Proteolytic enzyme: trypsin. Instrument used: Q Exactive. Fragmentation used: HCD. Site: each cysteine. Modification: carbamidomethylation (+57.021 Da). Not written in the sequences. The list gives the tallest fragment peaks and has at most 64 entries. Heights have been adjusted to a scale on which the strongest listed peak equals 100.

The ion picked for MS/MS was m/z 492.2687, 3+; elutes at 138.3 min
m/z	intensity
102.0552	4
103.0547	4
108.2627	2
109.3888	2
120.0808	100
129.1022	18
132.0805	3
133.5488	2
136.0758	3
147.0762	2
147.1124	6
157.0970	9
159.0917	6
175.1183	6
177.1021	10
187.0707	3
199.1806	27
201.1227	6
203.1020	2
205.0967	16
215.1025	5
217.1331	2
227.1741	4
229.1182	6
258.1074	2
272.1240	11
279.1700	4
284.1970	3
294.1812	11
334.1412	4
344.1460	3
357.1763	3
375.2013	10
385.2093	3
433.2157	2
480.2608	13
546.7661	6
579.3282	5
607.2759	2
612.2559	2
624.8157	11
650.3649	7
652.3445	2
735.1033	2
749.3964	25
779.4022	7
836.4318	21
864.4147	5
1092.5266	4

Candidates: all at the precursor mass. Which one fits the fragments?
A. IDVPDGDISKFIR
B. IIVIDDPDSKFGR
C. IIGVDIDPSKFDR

The answer is C. Count of matched b and y ions: 2 for A, 3 for B and 10 for C.

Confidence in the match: secure, 99%
Identified fragments: 175.1183 y1, 652.3445 y5, 749.3964 y6, 375.2013 y6^2, 864.4147 y7, 1092.5266 y9, 546.7661 y9^2, 624.8157 y11^2, 227.1741 b2, 284.1970 b3, 199.1806 a2, 129.1022 int GV-CO, 157.0970 int GV, 201.1227 int DI-CO, 215.1025 int VD, 229.1182 int DI, 272.1240 int GVD, 344.1460 int DID, 385.2093 int IGVD, 120.0808 imm(F)